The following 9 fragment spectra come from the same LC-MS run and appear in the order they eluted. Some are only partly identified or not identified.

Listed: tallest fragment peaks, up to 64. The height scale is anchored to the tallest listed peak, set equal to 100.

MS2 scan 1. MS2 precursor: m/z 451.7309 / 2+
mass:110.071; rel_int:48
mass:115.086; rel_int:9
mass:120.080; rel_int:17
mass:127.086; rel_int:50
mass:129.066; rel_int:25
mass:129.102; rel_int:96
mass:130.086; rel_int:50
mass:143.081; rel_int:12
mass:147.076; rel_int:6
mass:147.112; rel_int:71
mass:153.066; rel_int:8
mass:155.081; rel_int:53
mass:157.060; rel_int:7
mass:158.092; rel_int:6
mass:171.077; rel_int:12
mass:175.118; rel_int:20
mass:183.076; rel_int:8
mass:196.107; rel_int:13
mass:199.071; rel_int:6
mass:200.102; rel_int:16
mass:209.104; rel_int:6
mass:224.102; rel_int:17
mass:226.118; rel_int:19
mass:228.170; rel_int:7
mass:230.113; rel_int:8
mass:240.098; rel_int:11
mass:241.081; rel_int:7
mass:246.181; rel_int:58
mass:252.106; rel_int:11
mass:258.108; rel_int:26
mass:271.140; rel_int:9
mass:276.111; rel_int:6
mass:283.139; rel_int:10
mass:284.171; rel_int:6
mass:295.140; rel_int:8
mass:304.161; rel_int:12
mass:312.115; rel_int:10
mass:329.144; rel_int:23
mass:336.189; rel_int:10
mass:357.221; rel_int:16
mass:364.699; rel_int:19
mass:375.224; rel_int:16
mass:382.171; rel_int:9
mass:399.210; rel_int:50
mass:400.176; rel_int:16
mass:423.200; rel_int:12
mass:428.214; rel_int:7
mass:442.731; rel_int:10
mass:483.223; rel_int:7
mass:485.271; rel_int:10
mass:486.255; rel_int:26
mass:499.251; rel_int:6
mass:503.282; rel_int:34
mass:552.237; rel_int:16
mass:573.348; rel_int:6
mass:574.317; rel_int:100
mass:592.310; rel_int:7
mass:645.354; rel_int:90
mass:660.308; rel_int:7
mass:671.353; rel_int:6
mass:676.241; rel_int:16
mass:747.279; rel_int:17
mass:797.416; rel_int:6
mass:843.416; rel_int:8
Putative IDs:
1. SST[-18.0106]AAQEVK (toss-up)
2. SS[-18.0106]TAAQEVK (long shot)
3. S[-18.0106]STAAQEVK (long shot)
The peaks do not settle the modification site.
Fragment matches, assuming the first: 147.112: y1, 246.181: y2, 375.224: y3, 503.282: y4, 574.317: y5, 645.354: y6, 364.699: y7^2, 258.108: b3, 329.144: b4, 400.176: b5, 129.102: y1-18, 130.086: y1-17, 228.170: y2-18, 485.271: y4-18, 486.255: y4-17, 797.416: y8-18, 399.210: y8-18^2, 157.060: b2-18, 240.098: b3-18, 382.171: b5-18, 147.076: a2, 230.113: a3, 442.731: precursor-18^2, 115.086: internal-AA-28, 127.086: internal-T[-18.0106]A-28, 143.081: internal-AA, 153.066: internal-ST[-18.0106]-18, 155.081: internal-T[-18.0106]A, 171.077: internal-ST[-18.0106], 200.102: internal-AQ, 226.118: internal-T[-18.0106]AA, 271.140: internal-AAQ, 428.214: internal-AQEV

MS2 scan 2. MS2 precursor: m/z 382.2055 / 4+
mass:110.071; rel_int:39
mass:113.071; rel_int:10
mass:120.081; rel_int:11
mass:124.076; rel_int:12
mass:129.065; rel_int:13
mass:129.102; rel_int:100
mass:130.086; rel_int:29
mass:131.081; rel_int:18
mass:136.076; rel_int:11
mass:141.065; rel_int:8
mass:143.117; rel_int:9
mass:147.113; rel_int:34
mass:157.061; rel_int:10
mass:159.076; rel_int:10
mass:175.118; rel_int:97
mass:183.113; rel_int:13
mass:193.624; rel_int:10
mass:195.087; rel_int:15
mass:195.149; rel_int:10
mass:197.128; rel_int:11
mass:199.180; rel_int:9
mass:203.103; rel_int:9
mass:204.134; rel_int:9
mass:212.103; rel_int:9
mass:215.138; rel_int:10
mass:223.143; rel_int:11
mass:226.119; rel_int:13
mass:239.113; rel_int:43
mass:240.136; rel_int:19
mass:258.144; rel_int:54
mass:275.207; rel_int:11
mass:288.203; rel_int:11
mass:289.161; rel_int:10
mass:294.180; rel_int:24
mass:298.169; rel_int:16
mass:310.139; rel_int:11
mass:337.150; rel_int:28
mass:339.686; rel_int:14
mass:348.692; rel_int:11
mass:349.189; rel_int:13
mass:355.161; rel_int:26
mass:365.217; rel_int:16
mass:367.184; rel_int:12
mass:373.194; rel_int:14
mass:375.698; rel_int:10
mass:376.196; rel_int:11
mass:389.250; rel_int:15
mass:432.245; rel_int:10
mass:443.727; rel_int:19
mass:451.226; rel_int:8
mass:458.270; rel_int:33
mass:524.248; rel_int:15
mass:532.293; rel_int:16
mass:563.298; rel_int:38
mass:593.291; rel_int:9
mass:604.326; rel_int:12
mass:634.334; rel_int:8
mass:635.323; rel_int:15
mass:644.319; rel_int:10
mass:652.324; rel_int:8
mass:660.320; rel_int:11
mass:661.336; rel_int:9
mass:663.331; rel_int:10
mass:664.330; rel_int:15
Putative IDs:
1. KQVEHQLEEEKK selected as M+1 (toss-up)
Fragment matches: 147.113: y1, 275.207: y2, 375.698: b6^2, 432.245: b7^2, 129.102: y1-18, 130.086: y1-17, 193.624: y3-18^2, 258.144: y4-18^2, 644.319: y5-18, 443.727: y7-17^2, 240.136: b2-17, 120.081: b2-18^2, 604.326: b5-18, 367.184: b6-17^2, 110.071: Imm-H, 376.196: b6^2 isotope

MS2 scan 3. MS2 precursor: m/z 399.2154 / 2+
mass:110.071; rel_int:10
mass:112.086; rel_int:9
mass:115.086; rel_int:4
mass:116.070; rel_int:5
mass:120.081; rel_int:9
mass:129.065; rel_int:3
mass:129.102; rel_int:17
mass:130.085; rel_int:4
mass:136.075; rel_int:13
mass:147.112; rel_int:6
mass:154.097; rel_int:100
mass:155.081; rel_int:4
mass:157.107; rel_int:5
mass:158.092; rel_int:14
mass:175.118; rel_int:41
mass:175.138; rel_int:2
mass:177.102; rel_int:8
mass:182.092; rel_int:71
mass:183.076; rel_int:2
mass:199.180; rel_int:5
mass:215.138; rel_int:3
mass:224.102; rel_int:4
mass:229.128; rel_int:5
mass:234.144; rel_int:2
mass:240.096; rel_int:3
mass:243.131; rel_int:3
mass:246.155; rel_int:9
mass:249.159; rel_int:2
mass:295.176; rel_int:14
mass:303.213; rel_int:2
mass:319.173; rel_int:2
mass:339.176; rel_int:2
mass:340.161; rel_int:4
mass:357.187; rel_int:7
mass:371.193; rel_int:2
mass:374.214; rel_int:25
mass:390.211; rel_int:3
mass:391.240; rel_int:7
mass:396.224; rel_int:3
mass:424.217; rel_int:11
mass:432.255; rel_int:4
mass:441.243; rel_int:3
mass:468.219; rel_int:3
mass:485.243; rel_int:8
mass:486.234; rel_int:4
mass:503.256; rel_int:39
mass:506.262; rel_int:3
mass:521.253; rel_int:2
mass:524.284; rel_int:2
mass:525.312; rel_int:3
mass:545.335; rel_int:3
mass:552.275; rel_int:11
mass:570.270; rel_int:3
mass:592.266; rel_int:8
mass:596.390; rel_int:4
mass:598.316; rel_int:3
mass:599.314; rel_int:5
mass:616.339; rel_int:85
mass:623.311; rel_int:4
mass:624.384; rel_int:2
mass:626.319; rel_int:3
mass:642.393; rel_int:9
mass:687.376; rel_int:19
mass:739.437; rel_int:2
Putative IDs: none found

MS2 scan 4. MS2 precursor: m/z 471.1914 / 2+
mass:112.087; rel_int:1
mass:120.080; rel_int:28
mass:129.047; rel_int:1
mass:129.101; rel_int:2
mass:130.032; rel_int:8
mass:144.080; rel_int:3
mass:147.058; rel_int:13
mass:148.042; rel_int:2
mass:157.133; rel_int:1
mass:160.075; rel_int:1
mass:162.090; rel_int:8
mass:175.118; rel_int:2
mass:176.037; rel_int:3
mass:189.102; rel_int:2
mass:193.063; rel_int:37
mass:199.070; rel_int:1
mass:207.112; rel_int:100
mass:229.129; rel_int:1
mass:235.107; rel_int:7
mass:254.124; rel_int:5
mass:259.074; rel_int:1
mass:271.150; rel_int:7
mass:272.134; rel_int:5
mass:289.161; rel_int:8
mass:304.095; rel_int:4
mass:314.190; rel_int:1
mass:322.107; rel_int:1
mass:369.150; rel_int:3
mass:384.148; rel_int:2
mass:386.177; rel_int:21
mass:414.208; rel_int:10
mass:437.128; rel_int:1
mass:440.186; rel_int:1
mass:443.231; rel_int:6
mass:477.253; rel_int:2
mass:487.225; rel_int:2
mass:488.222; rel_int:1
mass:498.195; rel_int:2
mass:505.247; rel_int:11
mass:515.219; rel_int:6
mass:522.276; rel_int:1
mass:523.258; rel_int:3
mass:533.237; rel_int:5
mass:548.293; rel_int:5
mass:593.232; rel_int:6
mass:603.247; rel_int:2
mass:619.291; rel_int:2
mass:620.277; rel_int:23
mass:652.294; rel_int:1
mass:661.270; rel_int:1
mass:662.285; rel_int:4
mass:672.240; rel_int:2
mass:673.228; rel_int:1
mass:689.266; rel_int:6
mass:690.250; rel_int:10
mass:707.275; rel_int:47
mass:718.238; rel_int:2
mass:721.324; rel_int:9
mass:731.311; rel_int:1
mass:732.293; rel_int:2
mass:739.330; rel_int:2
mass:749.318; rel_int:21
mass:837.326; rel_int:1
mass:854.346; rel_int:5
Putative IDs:
1. SFNRN[+0.9840]EC[+71.0371] (very likely)
Fragment matches: 193.063: y1, 322.107: y2, 437.128: y3, 593.232: y4, 707.275: y5, 854.346: y6, 235.107: b2, 505.247: b4, 620.277: b5, 749.318: b6, 304.095: y2-18, 689.266: y5-18, 690.250: y5-17, 488.222: b4-17, 603.247: b5-17, 731.311: b6-18, 732.293: b6-17, 207.112: a2, 477.253: a4, 721.324: a6, 271.150: internal-NR, 272.134: internal-RN[+0.9840], 386.177: internal-NRN[+0.9840], 515.219: internal-NRN[+0.9840]E, 112.087: Imm-R-17, 120.080: Imm-F

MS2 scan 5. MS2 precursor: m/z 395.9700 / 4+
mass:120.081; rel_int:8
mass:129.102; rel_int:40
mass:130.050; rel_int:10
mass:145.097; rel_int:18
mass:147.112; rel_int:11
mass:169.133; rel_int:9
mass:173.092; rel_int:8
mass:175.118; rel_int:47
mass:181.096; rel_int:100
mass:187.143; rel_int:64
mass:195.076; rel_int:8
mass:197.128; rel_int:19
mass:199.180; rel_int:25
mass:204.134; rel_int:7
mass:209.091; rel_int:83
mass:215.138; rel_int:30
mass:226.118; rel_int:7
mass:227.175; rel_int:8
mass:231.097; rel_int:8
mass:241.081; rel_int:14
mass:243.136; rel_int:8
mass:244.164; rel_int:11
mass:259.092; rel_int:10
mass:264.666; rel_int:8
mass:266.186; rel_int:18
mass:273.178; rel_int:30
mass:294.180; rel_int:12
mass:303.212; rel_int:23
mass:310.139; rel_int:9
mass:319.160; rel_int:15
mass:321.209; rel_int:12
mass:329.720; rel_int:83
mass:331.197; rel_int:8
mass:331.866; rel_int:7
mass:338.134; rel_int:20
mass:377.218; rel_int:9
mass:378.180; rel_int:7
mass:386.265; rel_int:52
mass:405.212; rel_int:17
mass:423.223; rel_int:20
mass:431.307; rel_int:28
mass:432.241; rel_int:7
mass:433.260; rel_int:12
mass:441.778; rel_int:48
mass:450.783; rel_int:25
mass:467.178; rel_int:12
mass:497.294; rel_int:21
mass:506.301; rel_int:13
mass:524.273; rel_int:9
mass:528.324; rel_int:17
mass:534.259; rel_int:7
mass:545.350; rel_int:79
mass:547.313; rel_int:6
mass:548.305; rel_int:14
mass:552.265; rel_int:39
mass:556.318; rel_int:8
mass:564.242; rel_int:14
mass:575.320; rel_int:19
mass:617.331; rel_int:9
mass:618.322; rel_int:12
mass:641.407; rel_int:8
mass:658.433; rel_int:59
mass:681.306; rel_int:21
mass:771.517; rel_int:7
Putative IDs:
1. LTPEEEE[-18.0106]ILNKKR (long shot)
2. LTPEEE[-18.0106]EILNKKR (long shot)
3. LTPE[-18.0106]EEEILNKKR (long shot)
4. LT[-18.0106]PEEEEILNKKR (long shot)
The peaks do not settle the modification site.
Fragment matches, assuming the first: 175.118: y1, 303.212: y2, 431.307: y3, 545.350: y4, 273.178: y4^2, 658.433: y5, 329.720: y5^2, 771.517: y6, 386.265: y6^2, 441.778: y7^2, 506.301: y8^2, 215.138: b2, 528.324: y4-17, 264.666: y4-17^2, 641.407: y5-17, 321.209: y5-17^2, 433.260: y7-17^2, 497.294: y8-18^2, 197.128: b2-18, 294.180: b3-18, 423.223: b4-18, 552.265: b5-18, 681.306: b6-18, 187.143: a2, 199.180: internal-IL-28, 227.175: internal-IL, 231.097: internal-EE-28, 241.081: internal-EE[-18.0106], 259.092: internal-EE

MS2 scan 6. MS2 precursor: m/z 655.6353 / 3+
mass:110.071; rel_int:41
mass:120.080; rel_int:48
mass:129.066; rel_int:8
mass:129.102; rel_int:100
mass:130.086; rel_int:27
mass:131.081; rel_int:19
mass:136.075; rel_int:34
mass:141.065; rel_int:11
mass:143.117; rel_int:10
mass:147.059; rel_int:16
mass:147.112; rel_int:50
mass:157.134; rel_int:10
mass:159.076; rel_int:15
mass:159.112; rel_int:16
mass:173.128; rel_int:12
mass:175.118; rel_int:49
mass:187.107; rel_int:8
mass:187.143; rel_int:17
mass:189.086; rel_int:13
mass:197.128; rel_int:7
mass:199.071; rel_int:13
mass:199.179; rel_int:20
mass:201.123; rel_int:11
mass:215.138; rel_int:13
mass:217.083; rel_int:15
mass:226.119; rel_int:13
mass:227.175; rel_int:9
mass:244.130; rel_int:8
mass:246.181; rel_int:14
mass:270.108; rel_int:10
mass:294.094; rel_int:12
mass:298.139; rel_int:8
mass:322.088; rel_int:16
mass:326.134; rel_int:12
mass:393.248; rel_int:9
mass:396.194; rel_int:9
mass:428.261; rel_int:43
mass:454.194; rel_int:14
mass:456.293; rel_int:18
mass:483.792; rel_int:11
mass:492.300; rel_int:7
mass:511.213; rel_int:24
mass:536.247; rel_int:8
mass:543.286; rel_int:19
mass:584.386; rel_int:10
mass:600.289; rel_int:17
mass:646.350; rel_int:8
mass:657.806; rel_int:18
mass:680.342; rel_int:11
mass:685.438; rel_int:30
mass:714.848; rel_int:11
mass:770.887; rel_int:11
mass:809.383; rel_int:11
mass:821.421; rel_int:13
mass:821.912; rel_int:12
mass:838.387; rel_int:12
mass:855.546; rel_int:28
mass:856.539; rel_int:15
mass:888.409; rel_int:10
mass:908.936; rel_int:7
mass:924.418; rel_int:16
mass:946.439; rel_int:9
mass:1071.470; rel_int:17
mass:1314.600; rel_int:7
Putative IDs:
1. M[+15.9949]C[+71.0371]TLIDKFDEHDGPVR selected as M+2 (very likely)
Fragment matches: 175.118: y1, 428.261: y4, 543.286: y5, 680.342: y6, 809.383: y7, 924.418: y8, 1071.470: y9, 536.247: y9^2, 600.289: y10^2, 1314.600: y11, 657.806: y11^2, 770.887: y13^2, 821.421: y14^2, 322.088: b2, 396.194: y7-18^2, 454.194: y8-17^2, 294.094: a2, 270.108: internal-DGP, 110.071: Imm-H, 120.080: Imm-F

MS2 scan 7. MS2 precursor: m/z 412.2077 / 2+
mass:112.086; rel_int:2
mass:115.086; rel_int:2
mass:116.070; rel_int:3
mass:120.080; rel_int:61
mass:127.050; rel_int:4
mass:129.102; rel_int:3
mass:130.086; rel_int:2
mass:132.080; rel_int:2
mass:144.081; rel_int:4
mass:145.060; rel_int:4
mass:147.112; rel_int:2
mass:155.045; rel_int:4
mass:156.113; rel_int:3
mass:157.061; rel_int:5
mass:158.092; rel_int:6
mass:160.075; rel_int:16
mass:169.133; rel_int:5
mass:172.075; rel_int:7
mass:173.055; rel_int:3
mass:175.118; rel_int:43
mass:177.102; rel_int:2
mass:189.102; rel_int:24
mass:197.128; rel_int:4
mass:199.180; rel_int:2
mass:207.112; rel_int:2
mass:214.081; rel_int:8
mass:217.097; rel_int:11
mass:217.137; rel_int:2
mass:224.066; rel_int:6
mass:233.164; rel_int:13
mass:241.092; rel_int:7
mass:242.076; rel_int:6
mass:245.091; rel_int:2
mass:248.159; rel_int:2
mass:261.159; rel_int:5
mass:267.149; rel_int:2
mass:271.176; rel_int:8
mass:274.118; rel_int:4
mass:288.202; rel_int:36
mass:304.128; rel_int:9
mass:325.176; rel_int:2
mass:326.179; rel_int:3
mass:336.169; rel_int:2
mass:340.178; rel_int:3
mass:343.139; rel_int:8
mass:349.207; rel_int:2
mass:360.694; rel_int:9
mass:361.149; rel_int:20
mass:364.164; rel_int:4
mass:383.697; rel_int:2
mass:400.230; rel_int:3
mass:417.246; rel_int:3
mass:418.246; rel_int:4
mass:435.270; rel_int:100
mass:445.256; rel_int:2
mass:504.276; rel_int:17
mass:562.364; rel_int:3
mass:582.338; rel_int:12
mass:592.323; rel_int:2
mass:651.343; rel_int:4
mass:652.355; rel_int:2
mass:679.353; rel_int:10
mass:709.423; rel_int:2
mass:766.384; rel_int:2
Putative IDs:
1. GDS[-18.0106]FFIR (likely)
2. GD[-18.0106]SFFIR (long shot)
The peaks do not settle the modification site.
Fragment matches, assuming the first: 175.118: y1, 288.202: y2, 435.270: y3, 582.338: y4, 326.179: y5^2, 766.384: y6, 383.697: y6^2, 173.055: b2, 242.076: b3, 158.092: y1-17, 271.176: y2-17, 418.246: y3-17, 155.045: b2-18, 224.066: b3-18, 145.060: a2, 214.081: a3, 189.102: internal-S[-18.0106]F-28, 217.097: internal-S[-18.0106]F, 233.164: internal-FI-28, 261.159: internal-FI, 364.164: internal-S[-18.0106]FF, 112.086: Imm-R-17, 120.080: Imm-F

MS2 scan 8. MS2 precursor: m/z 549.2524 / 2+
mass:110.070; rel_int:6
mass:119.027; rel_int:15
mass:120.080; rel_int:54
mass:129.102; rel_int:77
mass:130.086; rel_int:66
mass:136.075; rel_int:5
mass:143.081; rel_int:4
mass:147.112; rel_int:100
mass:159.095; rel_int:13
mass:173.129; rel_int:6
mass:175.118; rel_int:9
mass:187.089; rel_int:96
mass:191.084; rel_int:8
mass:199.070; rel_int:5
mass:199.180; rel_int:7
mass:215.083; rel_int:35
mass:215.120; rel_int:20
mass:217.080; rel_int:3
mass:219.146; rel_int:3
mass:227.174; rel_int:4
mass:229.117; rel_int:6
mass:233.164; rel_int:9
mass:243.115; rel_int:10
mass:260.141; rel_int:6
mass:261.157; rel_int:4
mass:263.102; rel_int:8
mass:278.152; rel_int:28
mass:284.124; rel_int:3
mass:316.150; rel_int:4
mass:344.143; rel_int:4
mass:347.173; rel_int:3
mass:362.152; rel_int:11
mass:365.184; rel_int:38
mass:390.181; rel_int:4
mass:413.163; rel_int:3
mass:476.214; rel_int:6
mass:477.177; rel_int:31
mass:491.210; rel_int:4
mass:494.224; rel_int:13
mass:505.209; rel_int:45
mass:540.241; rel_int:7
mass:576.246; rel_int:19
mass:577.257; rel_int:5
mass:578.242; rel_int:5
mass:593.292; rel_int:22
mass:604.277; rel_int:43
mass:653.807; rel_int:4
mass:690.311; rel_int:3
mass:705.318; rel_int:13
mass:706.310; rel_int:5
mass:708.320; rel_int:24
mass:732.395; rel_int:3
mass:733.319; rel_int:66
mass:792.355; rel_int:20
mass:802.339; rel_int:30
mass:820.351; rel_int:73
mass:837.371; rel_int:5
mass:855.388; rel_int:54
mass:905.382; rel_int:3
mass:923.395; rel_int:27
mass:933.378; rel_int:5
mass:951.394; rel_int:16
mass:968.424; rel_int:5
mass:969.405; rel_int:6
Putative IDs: no peptide assigned

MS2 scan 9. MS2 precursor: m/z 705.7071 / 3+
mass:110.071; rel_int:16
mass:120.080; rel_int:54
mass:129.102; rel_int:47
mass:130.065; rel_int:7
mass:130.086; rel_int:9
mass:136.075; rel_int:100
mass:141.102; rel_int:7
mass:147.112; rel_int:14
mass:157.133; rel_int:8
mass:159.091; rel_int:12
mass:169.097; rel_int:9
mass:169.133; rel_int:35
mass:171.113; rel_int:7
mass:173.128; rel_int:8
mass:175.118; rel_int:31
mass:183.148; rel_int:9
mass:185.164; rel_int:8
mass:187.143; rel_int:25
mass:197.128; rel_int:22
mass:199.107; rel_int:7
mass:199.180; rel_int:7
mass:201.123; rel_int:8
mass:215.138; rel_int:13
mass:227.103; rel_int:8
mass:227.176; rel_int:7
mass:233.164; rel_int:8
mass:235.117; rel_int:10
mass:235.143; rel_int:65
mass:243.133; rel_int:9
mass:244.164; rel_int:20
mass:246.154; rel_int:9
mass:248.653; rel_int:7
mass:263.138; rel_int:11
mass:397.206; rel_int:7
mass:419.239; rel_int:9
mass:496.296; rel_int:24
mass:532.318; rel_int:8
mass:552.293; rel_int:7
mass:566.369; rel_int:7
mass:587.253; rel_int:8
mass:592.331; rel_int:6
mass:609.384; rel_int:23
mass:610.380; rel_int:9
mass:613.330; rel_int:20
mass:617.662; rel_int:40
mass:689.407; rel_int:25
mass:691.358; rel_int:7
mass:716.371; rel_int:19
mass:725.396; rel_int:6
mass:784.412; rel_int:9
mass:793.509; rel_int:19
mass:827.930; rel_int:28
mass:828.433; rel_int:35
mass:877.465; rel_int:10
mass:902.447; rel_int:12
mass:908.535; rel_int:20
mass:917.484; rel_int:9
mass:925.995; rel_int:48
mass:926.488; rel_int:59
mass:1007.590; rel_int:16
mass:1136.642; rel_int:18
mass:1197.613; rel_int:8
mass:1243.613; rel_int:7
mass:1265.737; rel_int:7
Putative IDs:
1. YVPVSC[+71.0371]EKEVDALLHLAR selected as M+2 (very likely)
Fragment matches: 175.118: y1, 246.154: y2, 496.296: y4, 248.653: y4^2, 609.384: y5, 793.509: y7, 908.535: y8, 1007.590: y9, 1136.642: y10, 784.412: y13^2, 827.930: y14^2, 877.465: y15^2, 925.995: y16^2, 617.662: y16^3, 263.138: b2, 917.484: y16-17^2, 235.143: a2, 169.133: internal-VP-28, 197.128: internal-VP, 199.180: internal-LL-28, 227.176: internal-LL, 587.253: internal-PVSC[+71.0371]E, 110.071: Imm-H, 136.075: Imm-Y, 828.433: y14^2 isotope

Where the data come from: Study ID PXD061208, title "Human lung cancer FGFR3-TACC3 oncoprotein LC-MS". Sampled organism(s): Homo sapiens. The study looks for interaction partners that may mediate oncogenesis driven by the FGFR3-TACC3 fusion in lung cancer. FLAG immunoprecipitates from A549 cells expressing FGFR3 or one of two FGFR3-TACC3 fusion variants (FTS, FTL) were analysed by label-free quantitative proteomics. Sample conditions: strain: A549; material: cell lysate immunoprecipitate; genotype: FGFR3 overexpression; extract: anti-FLAG immunoprecipitation. The protease here was trypsin. Instrument: Orbitrap Exploris 480 (fragmentation by HCD).